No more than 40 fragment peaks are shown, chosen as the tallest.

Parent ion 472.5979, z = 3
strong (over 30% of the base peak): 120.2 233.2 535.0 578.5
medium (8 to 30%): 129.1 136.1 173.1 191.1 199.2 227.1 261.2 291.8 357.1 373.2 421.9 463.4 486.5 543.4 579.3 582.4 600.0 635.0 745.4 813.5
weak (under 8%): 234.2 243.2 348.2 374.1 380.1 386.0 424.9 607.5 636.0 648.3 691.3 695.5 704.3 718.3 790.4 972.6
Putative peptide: FLSPEFIPPRGR [very high, 99%]
Modified residues: none; Chemical formula: C67H102N18O16; Calculated monoisotopic mass: 1414.7721 Da; Mass error: -0.2 ppm; Bonds covered: 7 of 11; From protein: Large ribosomal subunit protein bL19m (Mrpl19, Q9D338); Position in protein: 75-86; Organism: Mus musculus; Order not fixed by the main ion series: P8-R12
Annotated peaks: 582.4 y5+, 291.8 y5++, 695.5 y6+, 421.9 y7++, 486.5 y8++, 535.0 y9++, 357.1 y9+++, 578.5 y10++, 386.0 y10+++, 635.0 y11++, 261.2 b2+, 233.2 a2+, 120.2 Imm-F

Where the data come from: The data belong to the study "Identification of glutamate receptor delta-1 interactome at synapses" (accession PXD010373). The sample under study is from Mus musculus. Experimental condition: strain: Swiss; material: brain synaptic membrane fraction; time: postnatal day 15; extract: immunoprecipitation, on-bead tryptic digest. Peptides were generated by digestion with trypsin. The spectra come from Orbitrap Fusion Lumos, and fragmentation was by HCD. Fragment m/z values are accurate only to about 0.5.